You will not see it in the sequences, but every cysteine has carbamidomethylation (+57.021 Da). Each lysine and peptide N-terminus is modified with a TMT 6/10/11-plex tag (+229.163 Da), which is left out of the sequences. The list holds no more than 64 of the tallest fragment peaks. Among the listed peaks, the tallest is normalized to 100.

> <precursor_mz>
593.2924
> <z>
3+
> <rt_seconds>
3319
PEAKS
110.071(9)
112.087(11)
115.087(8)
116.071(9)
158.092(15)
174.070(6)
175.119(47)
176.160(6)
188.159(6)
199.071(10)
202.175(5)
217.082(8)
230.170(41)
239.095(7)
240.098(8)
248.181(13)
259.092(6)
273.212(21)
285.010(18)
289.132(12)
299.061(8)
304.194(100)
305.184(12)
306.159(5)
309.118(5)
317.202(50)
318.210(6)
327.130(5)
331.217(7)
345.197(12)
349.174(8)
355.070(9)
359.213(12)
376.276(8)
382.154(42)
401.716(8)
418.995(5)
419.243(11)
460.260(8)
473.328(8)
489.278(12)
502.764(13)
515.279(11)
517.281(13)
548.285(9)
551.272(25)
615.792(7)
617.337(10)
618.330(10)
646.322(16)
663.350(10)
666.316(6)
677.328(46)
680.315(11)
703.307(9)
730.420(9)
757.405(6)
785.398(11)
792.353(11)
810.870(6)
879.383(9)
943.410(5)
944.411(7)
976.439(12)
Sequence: ETGERPSN(+0.98)EEIMR
Confidence: confident
PTMs: deamidation on N8
Elemental formula: C69[13C]4H121N20[15N]O28S
Calculated mass: 1776.8515 Da
Explained intensity: 41%
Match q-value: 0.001
Measured neutral mass: 1776.855 Da
Order not fixed by the main ion series: none
Assigned peaks:
R-NH3 immonium: 112.087
y1-NH3: 158.092
y1: 175.119
cleaved tag: 230.170
y2-NH3: 289.132
y2: 306.159
a1: 331.217
b1: 359.213
b5++: 401.716
y3: 419.243
b2: 460.260
b3: 517.281
y4: 548.285
b8++: 551.272
b9++: 615.792
a4: 618.330
b4: 646.322
y5: 677.328
b10++: 680.315
b5-NH3: 785.398
y6: 792.353
y7: 879.383
y8: 976.439

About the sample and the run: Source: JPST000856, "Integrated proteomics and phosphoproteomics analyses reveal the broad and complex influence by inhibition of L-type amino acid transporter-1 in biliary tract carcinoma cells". The sample derives from Homo sapiens. Experimental condition: strain: KKU-100; material: biliary tract cancer cells; extract: whole proteome. Proteins were cut into peptides with trypsin. The instrument used was Q Exactive.